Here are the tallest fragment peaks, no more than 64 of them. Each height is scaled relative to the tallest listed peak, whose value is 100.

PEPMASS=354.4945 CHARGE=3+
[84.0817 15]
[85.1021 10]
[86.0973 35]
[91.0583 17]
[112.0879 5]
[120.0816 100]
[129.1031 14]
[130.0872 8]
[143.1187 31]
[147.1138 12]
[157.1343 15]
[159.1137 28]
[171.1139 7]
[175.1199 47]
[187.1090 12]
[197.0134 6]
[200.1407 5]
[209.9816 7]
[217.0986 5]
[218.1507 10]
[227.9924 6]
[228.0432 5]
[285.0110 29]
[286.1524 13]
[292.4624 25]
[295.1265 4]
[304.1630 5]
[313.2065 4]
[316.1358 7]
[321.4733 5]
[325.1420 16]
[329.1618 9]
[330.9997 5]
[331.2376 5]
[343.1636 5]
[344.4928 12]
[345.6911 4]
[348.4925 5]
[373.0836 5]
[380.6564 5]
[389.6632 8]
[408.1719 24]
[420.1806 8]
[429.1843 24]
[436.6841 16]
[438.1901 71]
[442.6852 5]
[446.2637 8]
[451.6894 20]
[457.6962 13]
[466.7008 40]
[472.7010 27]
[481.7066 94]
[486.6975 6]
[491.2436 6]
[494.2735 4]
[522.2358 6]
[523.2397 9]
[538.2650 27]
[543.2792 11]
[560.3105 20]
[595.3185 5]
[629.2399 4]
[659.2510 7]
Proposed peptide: VSPEVAHER with a calcium ion in place of two protons (+37.947 Da) (unlocalised) - fairly high
Measured neutral mass: 1060.462 Da
Identified fragments: {"y8²⁺": 481.7066, "y7²⁺": 438.1901, "y1": 175.1199, "a2": 159.1137, "y8-H2O²⁺": 472.7010, "y7³⁺": 292.4624, "y7-H2O²⁺": 429.1843, "y2-H2O": 286.1524, "b2": 187.1090, "y6²⁺": 389.6632, "p-H2O³⁺": 348.4925, "y2": 304.1630, "y8³⁺": 321.4733, "y6-H2O²⁺": 380.6564, "immonium R-NH3": 112.0879}

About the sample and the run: Digested with trypsin. The mass spectrometer was Q Exactive.